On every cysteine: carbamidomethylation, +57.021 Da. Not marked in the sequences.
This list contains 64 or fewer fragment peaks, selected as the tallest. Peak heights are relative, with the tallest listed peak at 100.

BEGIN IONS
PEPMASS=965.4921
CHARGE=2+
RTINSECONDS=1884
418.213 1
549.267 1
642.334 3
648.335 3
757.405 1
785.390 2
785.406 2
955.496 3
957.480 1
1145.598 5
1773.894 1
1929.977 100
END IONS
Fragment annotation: 1145.598 is y11, 1773.894 is y17, 549.267 is b6, 648.335 is b7 +V, 785.390 is b8 +H, 955.496 is b10 +AV, 957.480 is y9-H2O, 757.405 is a8, 1929.977 is precursor
Peptide: GVSTGFVHAVSTAQAVQDR
Confidence in the match: strong
Mods: none | Chemical formula: C82H132N26O28 | Calculated monoisotopic mass: 1928.9704 Da | Precursor error: -0.4 ppm | Share of listed intensity explained: 95% | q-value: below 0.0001 | Protein's organism: Caulobacter vibrioides

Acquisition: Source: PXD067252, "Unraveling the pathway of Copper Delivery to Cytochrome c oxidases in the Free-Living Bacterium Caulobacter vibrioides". Organism: Caulobacter vibrioides NA1000. Recorded for this sample: strain: NA1000; material: whole cells. The proteins underwent trypsin digestion. The peptides were measured on timsTOF Pro.